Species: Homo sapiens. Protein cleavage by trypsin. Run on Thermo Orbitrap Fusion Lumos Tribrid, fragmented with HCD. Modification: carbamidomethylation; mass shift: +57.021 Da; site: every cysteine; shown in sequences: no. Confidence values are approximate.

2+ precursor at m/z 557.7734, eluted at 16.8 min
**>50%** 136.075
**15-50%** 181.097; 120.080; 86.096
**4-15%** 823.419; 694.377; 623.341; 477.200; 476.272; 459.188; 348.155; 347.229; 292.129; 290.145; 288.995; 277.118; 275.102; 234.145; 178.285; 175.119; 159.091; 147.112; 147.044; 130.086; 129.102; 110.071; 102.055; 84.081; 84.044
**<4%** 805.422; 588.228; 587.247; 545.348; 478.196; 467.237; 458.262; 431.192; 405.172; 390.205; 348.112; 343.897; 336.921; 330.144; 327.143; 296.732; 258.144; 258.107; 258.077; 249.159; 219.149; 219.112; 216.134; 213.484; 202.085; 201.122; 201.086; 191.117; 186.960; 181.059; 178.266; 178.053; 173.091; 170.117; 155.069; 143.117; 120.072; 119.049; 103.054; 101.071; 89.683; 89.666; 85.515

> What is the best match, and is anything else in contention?
YQEAFEISK
Probability correct: 99%

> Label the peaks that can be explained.
- 147.112: y(1)+
- 234.145: y(2)+
- 347.229: y(3)+
- 476.272: y(4)+
- 623.341: y(5)+
- 694.377: y(6)+
- 823.419: y(7)+
- 292.129: b(2)+
- 129.102: y(1)-H2O+
- 130.086: y(1)-NH3+
- 216.134: y(2)-H2O+
- 458.262: y(4)-H2O+
- 467.237: y(8)-H2O++
- 275.102: b(2)-NH3+
- 173.091: internal-EA-CO
- 191.117: internal-AF-CO
- 201.086: internal-EA
- 201.122: internal-IS
- 219.112: internal-AF
- 258.107: internal-QE
- 277.118: internal-FE
- 330.144: internal-EAF-H2O
- 348.155: internal-EAF
- 390.205: internal-FEI
- 477.200: internal-EAFE
- 84.044: immonium E-H2O
- 84.081: immonium K-NH3
- 86.096: immonium L/I
- 101.071: immonium Q
- 102.055: immonium E
- 120.080: immonium F
- 136.075: immonium Y

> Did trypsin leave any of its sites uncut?
No missed cleavages.

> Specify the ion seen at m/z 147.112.
The peak at m/z 147.112 is the ion y(1)+, which here means the last residue (K), charge 1+.

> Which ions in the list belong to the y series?
y1, y2, y3, y4, y5, y6 and y7.